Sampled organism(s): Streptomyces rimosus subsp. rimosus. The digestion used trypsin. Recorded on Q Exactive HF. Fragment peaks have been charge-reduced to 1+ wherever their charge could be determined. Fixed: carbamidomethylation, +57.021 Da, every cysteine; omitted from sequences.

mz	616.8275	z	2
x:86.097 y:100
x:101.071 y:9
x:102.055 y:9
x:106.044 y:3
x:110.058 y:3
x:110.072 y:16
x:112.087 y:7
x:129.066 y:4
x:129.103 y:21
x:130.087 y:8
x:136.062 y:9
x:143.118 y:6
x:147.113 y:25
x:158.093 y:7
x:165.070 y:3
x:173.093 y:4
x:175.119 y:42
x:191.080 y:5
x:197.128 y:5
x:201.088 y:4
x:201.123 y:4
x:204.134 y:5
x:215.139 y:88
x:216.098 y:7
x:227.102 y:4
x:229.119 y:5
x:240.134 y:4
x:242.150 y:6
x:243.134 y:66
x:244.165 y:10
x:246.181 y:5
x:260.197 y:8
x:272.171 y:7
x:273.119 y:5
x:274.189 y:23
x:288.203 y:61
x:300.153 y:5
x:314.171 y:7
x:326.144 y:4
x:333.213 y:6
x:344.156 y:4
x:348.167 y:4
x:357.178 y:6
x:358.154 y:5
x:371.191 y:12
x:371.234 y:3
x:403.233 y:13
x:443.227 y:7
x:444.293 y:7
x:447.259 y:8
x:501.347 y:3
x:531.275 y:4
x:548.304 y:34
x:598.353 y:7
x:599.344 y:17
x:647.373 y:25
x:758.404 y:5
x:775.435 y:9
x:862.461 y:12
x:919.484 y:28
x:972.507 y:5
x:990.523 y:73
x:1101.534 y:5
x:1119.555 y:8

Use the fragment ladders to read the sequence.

The precursor's neutral mass is 1231.640 Da, given m/z 616.8275 and charge 2+.

Reading the y ions from the C-terminus, with water plus a proton (19.018) as the start:
y1 147.113: +128.095 = K
y2 246.181: +99.068 = V
y3 333.213: +87.032 = S
y4 447.259: +114.046 = N
y5 548.304: +101.045 = T
y6 647.373: +99.069 = V
y7 775.435: +128.062 = Q
y8 862.461: +87.026 = S
y9 919.484: +57.023 = G
y10 990.523: +71.039 = A
y11 1119.555: +129.032 = E
The whole peptide (MH+) lies 113.09 above the last y ion, matching L/I

Beginning at a proton (1.007), read the b ions from the N-terminus:
b2 243.134: +242.127 = a gap that fits E + L/I, or K + N (order open)
b3 314.171: +71.037 = A
b4 371.191: +57.020 = G

Peptide: LEAGSQVTNSVK | calculated mass: 1231.641 Da. Note that the steps do not separate L from I.

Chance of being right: 99%
Matched peaks: 86.097 (imm L/I), 101.071 (imm Q), 102.055 (imm E), 129.066 (int. AG), 129.103 (y1-18), 130.087 (y1-17), 147.113 (y1), 173.093 (int. EA-28), 201.088 (int. EA), 201.123 (int. VT), 215.139 (a2), 216.098 (int. SQ), 243.134 (b2), 246.181 (y2), 273.119 (int. GSQ), 314.171 (b3), 333.213 (y3), 344.156 (int. AGSQ), 371.191 (b4), 443.227 (int. QVTN), 447.259 (y4), 531.275 (y5-17), 548.304 (y5), 647.373 (y6), 758.404 (y7-17), 775.435 (y7), 862.461 (y8), 919.484 (y9), 972.507 (y10-18), 990.523 (y10), 1119.555 (y11)